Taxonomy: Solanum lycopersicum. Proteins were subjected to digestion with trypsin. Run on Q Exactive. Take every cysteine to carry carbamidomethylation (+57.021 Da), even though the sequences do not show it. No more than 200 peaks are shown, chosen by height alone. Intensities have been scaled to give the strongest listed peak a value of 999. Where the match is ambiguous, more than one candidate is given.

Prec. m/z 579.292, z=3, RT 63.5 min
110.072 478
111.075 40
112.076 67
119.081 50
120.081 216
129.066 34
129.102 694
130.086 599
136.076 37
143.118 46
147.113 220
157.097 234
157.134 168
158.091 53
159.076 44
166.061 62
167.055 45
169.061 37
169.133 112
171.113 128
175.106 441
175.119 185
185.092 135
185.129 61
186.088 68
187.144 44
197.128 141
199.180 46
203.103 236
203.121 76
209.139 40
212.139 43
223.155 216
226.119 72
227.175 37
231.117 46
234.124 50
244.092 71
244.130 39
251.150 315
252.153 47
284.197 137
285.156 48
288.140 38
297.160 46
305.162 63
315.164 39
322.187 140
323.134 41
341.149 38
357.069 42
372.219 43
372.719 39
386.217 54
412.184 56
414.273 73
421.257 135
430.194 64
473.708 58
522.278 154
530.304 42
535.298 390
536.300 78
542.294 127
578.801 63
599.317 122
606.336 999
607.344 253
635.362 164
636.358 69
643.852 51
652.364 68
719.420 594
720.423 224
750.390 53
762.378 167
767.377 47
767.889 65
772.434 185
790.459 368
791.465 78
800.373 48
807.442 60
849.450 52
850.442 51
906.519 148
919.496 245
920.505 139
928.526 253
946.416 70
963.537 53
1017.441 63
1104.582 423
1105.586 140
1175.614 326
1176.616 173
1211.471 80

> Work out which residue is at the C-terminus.
R, that is, arginine.

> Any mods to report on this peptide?
No, none to report.

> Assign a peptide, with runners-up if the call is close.
1) TTDDKAGQEALANVFR | confident

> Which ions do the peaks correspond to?
m/z 175.119: y1
m/z 322.187: y2
m/z 421.257: y3
m/z 535.298: y4
m/z 606.336: y5
m/z 719.420: y6
m/z 790.459: y7
m/z 919.496: y8
m/z 1104.582: y10
m/z 1175.614: y11
m/z 652.364: y12²⁺
m/z 767.377: y14²⁺
m/z 203.103: b2
m/z 946.416: b9
m/z 473.708: b9²⁺
m/z 1017.441: b10
m/z 158.091: y1-NH3
m/z 305.162: y2-NH3
m/z 643.852: y12-NH3²⁺
m/z 185.092: b2-H2O
m/z 175.106: a2
m/z 129.066: int AG
m/z 157.134: int AL-CO
m/z 185.129: int AL
m/z 186.088: int GQ
m/z 244.130: int DK
m/z 285.156: int ANV
m/z 315.164: int DKA
m/z 430.194: int DDKA
m/z 120.081: F immonium
m/z 536.300: y4 isotope
m/z 607.344: y5 isotope
m/z 720.423: y6 isotope
m/z 791.465: y7 isotope
m/z 920.505: y8 isotope
m/z 1105.586: y10 isotope
m/z 1176.616: y11 isotope
Probably mixed in: GILLYGPPGSGK (2+, m/z 579.83): y1 147.113, b2 171.113, b3 284.197, y6 542.294, y7 599.317, y8 762.378